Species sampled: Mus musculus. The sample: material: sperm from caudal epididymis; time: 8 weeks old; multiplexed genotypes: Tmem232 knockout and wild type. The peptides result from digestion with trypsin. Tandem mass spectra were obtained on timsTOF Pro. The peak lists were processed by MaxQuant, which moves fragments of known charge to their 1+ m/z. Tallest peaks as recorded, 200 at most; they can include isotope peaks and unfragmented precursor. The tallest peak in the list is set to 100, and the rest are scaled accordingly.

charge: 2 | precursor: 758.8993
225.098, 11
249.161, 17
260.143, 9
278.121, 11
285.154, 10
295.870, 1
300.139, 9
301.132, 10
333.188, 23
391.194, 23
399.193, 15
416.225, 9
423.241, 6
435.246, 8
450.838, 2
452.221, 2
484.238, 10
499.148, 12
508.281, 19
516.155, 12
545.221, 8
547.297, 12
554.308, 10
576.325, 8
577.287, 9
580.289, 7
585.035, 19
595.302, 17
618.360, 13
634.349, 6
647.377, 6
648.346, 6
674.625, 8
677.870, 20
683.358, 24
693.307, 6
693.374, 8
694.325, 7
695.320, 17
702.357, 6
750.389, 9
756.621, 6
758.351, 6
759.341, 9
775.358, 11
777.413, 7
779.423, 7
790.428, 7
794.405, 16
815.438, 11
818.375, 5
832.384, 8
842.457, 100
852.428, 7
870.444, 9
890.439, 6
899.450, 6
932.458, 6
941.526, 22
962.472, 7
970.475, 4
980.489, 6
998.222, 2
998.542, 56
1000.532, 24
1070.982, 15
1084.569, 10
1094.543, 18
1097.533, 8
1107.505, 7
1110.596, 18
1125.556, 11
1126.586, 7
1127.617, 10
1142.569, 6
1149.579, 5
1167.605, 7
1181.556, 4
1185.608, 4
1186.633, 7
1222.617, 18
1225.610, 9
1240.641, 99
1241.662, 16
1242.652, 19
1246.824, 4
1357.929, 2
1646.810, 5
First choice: YINQGVSHALTWK (high, 99%)
Modifications: none
Formula: C70H105N19O19
Matched intensity: 38%
Bonds covered: 8 of 12
Protein match: Importin-7 (Ipo7, Q9EPL8)
Location: 328-340
Cleavage: one end was not made by the enzyme
Order not shown by the fragments: Y1-I2, S7-H8, L10-T11, W12-K13
Peaks accounted for: 249.161: a2, 285.154: QGV internal, 333.188: y2, 391.194: b3, 416.225: y3-18, 618.360: y5, 750.389: precursor-17(2+), 842.457: y7, 899.450: b8, 941.526: y8, 970.475: b9, 998.542: y9, 1126.586: y10, 1222.617: y11-18, 1240.641: y11